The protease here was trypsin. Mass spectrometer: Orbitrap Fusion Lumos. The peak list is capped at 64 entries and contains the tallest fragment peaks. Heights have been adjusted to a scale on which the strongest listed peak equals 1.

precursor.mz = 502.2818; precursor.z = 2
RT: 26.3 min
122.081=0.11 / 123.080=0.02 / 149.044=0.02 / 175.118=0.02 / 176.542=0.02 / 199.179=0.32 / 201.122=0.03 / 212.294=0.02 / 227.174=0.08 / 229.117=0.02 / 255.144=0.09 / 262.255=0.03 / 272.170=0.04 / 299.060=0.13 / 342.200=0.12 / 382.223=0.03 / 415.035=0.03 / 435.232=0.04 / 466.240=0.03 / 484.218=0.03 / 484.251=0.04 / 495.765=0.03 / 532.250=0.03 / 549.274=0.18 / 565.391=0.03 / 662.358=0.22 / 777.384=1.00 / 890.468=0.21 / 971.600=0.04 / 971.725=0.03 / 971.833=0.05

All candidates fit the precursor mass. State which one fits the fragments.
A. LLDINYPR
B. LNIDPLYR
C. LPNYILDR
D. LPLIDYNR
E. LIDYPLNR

A (LLDINYPR). b and y ions matched to peaks: 9 for A, 2 for B, 2 for C, 2 for D and 6 for E.

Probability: 0.99
Matched peaks:
* 175.12 = y1
* 199.18 = a2
* 201.12 = int. LD-CO
* 227.17 = b2
* 229.12 = int. LD
* 255.14 = y2-NH3
* 272.17 = y2
* 342.20 = b3
* 435.23 = y3
* 532.25 = y4-NH3
* 549.27 = y4
* 662.36 = y5
* 777.38 = y6
* 890.47 = y7